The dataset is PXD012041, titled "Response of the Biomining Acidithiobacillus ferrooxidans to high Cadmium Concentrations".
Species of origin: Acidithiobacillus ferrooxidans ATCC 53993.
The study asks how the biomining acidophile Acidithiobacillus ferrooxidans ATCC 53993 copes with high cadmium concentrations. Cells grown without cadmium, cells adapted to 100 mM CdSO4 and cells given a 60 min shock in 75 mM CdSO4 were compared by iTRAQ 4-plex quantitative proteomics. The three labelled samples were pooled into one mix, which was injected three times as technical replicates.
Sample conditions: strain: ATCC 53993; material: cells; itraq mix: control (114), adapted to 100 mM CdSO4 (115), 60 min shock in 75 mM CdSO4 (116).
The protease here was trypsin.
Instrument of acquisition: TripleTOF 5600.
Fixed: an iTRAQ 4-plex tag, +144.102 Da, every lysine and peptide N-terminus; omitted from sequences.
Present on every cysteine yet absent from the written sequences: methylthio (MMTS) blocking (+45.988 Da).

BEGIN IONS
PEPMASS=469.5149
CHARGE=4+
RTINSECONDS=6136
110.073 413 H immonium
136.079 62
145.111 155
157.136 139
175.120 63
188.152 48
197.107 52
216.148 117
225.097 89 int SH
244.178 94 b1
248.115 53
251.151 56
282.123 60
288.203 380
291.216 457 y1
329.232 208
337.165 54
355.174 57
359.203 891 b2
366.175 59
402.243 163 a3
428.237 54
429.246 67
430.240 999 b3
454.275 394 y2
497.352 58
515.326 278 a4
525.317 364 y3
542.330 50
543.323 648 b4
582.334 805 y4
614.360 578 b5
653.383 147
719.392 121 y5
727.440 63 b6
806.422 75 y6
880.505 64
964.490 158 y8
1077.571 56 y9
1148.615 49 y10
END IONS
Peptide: VDALAIAIGTSHGAYK
Probability: 99%
Formula: C79[13C]6H139N21[15N]2O24; Bonds covered: 14 of 15; Order not shown by the fragments: G9-T10